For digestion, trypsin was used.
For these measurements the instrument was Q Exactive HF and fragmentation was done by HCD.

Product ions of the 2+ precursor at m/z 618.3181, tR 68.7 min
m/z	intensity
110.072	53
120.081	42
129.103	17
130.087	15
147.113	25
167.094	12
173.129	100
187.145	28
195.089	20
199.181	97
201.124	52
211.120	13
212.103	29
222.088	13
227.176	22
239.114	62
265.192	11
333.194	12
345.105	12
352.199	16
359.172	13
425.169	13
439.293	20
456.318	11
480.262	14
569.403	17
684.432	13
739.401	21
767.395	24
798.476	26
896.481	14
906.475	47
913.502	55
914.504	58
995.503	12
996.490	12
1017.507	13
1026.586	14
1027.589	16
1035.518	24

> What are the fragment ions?
173.129  a2
201.124  b2
906.475  y7
120.081  imm(F)
147.113  y1
1035.518  y8
129.103  y1-H2O
130.087  y1-NH3
480.262  y3
1017.507  y8-H2O
333.194  y2

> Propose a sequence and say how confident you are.
TVEPTDLFWK
ID confidence: confident, 99%

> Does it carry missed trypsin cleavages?
There are none.